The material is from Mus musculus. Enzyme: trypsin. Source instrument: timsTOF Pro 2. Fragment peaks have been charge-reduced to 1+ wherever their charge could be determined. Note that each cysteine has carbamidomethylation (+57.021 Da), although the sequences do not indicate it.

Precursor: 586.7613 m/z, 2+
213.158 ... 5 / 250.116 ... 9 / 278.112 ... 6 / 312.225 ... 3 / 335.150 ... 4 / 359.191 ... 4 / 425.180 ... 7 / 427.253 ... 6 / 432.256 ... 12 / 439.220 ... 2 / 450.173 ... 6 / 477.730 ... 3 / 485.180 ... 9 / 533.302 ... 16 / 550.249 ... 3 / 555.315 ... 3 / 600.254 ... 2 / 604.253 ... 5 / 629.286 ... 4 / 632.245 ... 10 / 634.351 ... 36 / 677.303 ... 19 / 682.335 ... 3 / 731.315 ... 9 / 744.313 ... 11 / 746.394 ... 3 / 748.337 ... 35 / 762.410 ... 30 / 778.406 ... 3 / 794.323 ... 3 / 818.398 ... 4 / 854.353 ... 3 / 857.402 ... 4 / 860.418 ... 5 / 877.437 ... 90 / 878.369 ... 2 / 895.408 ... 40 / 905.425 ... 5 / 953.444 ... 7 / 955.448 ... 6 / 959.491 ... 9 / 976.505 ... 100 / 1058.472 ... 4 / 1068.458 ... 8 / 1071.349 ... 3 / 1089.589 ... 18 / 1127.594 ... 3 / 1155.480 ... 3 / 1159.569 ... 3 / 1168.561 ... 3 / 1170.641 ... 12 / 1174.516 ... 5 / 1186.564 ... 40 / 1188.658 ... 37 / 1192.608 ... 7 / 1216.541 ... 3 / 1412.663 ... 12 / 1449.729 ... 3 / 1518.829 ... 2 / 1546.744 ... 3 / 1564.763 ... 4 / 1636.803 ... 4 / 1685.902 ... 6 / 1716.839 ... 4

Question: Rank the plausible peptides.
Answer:
1. NYFAQVDCR (prob. 99%)

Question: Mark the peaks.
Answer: y2 at 335.150, y3 at 450.173, y5 at 677.303, y6 at 748.337, y7 at 895.408, y8 at 1058.472, b2 at 278.112, b3 at 425.180, y6-NH3 at 731.315, y7-NH3 at 878.369, a2 at 250.116

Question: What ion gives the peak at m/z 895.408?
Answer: That peak, m/z 895.408, is y7: the last 7 residues (FAQVDCR), charge 1+.

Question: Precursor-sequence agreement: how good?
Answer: The error is 0.0 ppm relative to the theoretical m/z of 586.7613.

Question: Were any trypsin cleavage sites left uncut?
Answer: The peptide contains none.